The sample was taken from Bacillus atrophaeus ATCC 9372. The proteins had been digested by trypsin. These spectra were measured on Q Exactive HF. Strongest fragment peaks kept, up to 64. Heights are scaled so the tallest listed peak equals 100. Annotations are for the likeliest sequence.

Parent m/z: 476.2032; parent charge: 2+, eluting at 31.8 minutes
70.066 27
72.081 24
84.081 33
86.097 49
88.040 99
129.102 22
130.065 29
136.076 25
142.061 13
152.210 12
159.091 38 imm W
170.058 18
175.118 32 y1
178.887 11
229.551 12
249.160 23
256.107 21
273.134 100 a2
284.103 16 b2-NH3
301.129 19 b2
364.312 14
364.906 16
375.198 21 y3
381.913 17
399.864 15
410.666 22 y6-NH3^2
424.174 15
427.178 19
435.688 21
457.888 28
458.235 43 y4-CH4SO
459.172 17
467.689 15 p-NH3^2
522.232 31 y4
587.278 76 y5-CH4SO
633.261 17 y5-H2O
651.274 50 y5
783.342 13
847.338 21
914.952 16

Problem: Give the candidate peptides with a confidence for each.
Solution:
- NWEM(+15.99)AER (0.99)

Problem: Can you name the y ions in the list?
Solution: y1, y3, y4 and y5.